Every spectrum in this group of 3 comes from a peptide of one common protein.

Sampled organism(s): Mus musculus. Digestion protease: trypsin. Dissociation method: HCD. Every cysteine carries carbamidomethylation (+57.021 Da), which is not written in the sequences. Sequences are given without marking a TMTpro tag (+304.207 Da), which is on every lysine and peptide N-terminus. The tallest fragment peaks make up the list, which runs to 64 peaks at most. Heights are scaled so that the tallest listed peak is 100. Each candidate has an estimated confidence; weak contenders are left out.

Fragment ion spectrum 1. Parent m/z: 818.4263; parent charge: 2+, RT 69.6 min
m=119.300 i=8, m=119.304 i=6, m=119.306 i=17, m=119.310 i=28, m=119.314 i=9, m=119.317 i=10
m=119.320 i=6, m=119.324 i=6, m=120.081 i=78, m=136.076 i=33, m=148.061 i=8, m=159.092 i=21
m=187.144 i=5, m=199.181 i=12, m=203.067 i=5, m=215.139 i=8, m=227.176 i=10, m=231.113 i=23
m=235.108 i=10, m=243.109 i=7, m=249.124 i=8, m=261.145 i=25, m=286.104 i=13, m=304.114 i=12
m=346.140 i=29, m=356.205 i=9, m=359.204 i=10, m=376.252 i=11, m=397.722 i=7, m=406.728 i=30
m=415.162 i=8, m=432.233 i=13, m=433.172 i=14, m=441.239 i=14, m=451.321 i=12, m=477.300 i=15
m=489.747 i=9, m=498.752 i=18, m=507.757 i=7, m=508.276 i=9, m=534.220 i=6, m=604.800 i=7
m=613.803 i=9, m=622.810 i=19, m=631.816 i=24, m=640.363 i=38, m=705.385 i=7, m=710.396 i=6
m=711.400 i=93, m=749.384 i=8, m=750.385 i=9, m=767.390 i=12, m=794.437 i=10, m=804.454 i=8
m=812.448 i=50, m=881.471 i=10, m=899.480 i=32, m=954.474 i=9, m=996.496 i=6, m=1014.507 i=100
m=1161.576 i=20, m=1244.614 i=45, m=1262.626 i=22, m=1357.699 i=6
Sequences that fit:
1. ATYATSDFTLLE, 99%
Marked peaks:
120.081: imm. F
136.076: imm. Y
148.061: y1
187.144: int(TL-28)
199.181: int(LL-28)
203.067: int(SD)
215.139: int(TL)
227.176: int(LL)
231.113: int(FT-18)
235.108: int(YA)
249.124: int(FT)
261.145: y2
286.104: int(TSD-18)
304.114: int(TSD)
376.252: b1
477.300: b2
640.363: b3
711.400: b4
794.437: b5-18
812.448: b5
881.471: b6-18
899.480: b6
996.496: y9
1014.507: b7
1161.576: b8
1244.614: b9-18
1262.626: b9
1357.699: b10-18

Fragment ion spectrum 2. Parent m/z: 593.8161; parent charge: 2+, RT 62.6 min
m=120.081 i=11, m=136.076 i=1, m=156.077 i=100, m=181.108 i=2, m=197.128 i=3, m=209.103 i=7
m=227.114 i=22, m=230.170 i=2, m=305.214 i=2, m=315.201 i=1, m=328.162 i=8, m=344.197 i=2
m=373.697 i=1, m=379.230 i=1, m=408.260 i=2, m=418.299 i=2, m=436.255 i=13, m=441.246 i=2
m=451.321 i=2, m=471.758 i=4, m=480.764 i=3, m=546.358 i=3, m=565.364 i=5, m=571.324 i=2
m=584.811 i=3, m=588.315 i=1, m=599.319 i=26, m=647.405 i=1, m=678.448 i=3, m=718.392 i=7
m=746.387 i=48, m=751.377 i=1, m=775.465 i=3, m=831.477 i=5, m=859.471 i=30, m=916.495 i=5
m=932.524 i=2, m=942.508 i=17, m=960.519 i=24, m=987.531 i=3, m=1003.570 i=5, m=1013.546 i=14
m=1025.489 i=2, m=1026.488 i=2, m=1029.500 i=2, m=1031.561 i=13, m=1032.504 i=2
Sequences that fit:
1. MYFLTAH, 99%
Marked peaks:
120.081: imm. F
136.076: imm. Y
156.077: y1
209.103: y2-18
227.114: y2
305.214: tag ion
328.162: y3
408.260: a1
436.255: b1
441.246: y4
571.324: a2
584.811: precursor-18^2+
588.315: y5
599.319: b2
718.392: a3
746.387: b3
751.377: y6
831.477: a4
859.471: b4
932.524: a5
942.508: b5-18
960.519: b5
1013.546: b6-18
1031.561: b6

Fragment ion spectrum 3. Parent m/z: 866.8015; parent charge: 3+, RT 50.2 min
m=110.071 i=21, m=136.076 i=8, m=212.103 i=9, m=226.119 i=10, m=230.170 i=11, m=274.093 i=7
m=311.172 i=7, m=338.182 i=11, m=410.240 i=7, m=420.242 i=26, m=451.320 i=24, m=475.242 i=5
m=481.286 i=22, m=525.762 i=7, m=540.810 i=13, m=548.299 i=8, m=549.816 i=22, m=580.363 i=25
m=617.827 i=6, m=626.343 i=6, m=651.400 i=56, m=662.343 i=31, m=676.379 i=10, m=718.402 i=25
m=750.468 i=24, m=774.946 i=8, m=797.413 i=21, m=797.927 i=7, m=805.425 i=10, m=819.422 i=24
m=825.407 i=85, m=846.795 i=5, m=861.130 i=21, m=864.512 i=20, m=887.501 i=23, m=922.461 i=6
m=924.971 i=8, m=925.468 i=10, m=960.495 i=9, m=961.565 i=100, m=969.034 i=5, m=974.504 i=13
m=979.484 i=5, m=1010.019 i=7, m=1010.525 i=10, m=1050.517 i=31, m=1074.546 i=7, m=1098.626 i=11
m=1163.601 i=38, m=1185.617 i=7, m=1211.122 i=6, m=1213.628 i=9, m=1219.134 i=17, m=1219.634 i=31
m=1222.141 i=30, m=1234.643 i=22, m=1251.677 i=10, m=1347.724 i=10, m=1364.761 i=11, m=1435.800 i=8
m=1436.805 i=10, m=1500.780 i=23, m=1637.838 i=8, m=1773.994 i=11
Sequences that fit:
1. DQNYPGAIAIH(+15.99)HPNVAEK, 90%
Marked peaks:
110.071: imm. H
136.076: imm. Y
212.103: int(PN)
226.119: int(PGA)
311.172: int(PNV)
338.182: int(AIH(+15.99))
410.240: int(PGAIA)
420.242: b1
451.320: y1
475.242: int(AIH(+15.99)H)
481.286: y6^2+
540.810: y7-18^2+
548.299: b2
549.816: y7^2+
580.363: y2
617.827: y8-17^2+
626.343: y8^2+
651.400: y3
662.343: b3
718.402: y10^2+
750.468: y4
774.946: y11^2+
797.413: a4
819.422: b12^2+
825.407: b4
861.130: precursor-17^3+
864.512: y5
887.501: y14^2+
922.461: b5
924.971: b14^2+
925.468: b14^2+ isotope
961.565: y6
969.034: y15^2+
974.504: b15^2+
979.484: b6
1010.019: b16^2+
1010.525: b16^2+ isotope
1050.517: b7
1074.546: b17^2+
1098.626: y7
1163.601: b8
1234.643: b9
1251.677: y8
1347.724: b10
1364.761: y9
1435.800: y10
1436.805: y10 isotope
1500.780: b11
1637.838: b12
1773.994: y14

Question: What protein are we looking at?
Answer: Protease 1 (P15636, Achromobacter lyticus).

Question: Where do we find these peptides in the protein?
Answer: MYFLTAH (255-261), ATYATSDFTLLE (312-323), DQNYPGAIAIHHPNVAEK (343-360).

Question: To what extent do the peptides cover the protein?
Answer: Of 653 residues, they cover 37 (6%).